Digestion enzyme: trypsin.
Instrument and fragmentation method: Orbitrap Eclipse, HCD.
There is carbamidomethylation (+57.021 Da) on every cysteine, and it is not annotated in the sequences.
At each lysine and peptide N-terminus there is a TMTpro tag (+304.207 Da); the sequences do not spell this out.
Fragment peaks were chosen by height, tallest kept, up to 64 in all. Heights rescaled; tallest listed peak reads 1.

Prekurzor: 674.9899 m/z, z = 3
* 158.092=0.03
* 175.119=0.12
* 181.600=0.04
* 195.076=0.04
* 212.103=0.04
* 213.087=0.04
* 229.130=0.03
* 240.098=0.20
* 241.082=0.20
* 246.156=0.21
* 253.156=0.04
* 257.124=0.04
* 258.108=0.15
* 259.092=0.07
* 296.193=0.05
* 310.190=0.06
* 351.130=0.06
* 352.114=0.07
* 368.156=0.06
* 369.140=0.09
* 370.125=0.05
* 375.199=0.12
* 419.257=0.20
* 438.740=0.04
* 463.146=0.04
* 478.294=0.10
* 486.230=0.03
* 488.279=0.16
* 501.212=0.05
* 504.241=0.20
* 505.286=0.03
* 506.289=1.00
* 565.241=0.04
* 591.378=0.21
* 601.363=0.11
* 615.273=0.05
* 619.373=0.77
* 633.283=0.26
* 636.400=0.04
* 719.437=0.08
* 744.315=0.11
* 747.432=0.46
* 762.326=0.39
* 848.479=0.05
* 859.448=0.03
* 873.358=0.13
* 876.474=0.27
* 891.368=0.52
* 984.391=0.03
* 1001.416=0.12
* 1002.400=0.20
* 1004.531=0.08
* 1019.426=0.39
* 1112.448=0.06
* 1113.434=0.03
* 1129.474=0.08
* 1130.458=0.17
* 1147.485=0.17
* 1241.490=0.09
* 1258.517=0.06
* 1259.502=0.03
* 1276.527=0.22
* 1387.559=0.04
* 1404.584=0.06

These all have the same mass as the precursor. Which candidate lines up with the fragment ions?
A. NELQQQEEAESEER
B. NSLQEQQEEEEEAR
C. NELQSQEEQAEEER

Choice B (NSLQEQQEEEEEAR). Matched b and y ions per candidate: 2 for A, 17 for B and 7 for C.

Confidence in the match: 99%
Ions assigned: y1-NH3 (158.092) | y1 (175.119) | y2-NH3 (229.130) | int. QE-H2O (240.098) | int. EE-H2O (241.082) | y2 (246.156) | int. QQ (257.124) | int. QE (258.108) | int. EE (259.092) | y3 (375.199) | b1 (419.257) | a2 (478.294) | y4-H2O (486.230) | b2-H2O (488.279) | y8-H2O^2 (501.212) | y4 (504.241) | b2 (506.289) | y9-H2O^2 (565.241) | a3 (591.378) | b3-H2O (601.363) | y5-H2O (615.273) | b3 (619.373) | y5 (633.283) | a4 (719.437) | y6-H2O (744.315) | b4 (747.432) | y6 (762.326) | a5 (848.479) | b5-NH3 (859.448) | y7-H2O (873.358) | b5 (876.474) | y7 (891.368) | y8-H2O (1001.416) | y8-NH3 (1002.400) | b6 (1004.531) | y8 (1019.426) | y9-H2O (1129.474) | y9-NH3 (1130.458) | y9 (1147.485) | y10-H2O (1258.517) | y10-NH3 (1259.502) | y10 (1276.527) | y11-NH3 (1387.559) | y11 (1404.584)